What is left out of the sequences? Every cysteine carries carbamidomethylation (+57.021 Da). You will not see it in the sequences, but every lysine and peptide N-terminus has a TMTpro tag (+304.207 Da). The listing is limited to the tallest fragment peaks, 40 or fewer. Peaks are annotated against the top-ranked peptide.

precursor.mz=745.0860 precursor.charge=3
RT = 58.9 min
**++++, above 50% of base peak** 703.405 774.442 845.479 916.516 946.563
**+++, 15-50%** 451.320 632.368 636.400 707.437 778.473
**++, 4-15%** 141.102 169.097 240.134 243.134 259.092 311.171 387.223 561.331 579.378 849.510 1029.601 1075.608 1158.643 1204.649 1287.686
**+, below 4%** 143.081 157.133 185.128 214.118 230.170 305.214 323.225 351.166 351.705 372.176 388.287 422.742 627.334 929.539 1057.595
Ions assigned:
  451.320 y_1 +K
  579.378 y_2 +Q
  636.400 y_3 +G
  707.437 y_4 +A
  778.473 y_5 +A
  849.510 y_6 +A
  946.563 y_7 +P
  1075.608 y_8 +E
  1204.649 y_9 +E
  561.331 b_4
  632.368 b_5 +A
  703.405 b_6 +A
  774.442 b_7 +A
  845.479 b_8 +A
  916.516 b_9 +A
  1029.601 b_10 +L
  1158.643 b_11 +E
  1287.686 b_12 +E
  929.539 y_7-NH3
  1057.595 y_8-H2O
  141.102 int. PA-CO
  143.081 int. AA
  157.133 int. AL-CO
  169.097 int. PA
  185.128 int. AL
  214.118 int. AAA
  240.134 int. PAA
  243.134 int. LE
  259.092 int. EE
  311.171 int. PAAA
  372.176 int. LEE
  305.214 whole tag
Best hit: GAGAAAAAALEEPAAAGQK
Probability: 99%
Also possible: none close
Formula: C84[13C]14H163N23[15N]4O31
Calculated monoisotopic mass: 2232.2359 Da
Mass error: +0.1 ppm
Bonds covered: 15 of 18
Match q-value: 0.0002
Taxon: Rattus norvegicus
Measured neutral mass: 2232.236 Da

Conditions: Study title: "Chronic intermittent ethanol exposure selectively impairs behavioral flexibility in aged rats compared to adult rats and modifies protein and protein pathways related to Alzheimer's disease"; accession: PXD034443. The sample comes from Rattus norvegicus. Sample details: material: hippocampus; time: aged (70 weeks old at start); tmt mix: ethanol gavage and water gavage rats; fraction: 20. The protein sample was treated with trypsin for digestion. Analysis was carried out on Q Exactive HF.